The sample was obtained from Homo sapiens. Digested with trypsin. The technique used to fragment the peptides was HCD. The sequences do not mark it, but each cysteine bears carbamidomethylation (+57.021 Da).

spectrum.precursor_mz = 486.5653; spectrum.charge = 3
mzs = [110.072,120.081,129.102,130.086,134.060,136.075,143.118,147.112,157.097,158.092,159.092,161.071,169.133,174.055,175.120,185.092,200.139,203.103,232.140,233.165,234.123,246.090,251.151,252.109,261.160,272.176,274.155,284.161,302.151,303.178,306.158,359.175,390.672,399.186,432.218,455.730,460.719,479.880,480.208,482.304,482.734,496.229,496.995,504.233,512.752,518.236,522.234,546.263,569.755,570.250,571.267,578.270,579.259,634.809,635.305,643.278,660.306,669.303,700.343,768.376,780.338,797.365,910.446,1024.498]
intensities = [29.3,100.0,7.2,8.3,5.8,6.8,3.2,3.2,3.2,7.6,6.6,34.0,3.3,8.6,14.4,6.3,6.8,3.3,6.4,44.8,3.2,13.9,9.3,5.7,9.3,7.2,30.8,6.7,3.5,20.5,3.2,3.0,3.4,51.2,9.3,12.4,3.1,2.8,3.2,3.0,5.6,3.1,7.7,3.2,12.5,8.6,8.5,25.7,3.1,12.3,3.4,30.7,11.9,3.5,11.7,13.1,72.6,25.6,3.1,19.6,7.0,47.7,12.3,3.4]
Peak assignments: y1+ +R 175.120, y2+ +G 232.140, y3+ +A 303.178, y4+ +E 432.218, y5+ +N 546.263, y6+ +N 660.306, y7+ +H 797.365, y7++ 399.186, y8+ +L 910.446, y8++ 455.730, y9+ +N 1024.498, y9++ 512.752, y11++ +LM 634.809, b9++ 578.270, y1-NH3+ 158.092, y6-NH3+ 643.278, y7-NH3+ 780.338, y7-NH3++ 390.672, y9-NH3++ 504.233, b9-NH3++ 569.755, internal MN 246.090, internal LH 251.151, internal HN 252.109, internal LMN 359.175, imm(H) 110.072, imm(F) 120.081
Sequences that fit: {"(+42.01)-FLMNLHNNEAGR": "90%"}
PTMs: acetylation on the N-terminus
Calculated mass: 1456.6881 Da
Precursor error: -9.6 ppm
Intensity explained: 60%
Protein's organism: Homo sapiens
Residues the ladder does not order: L2-M3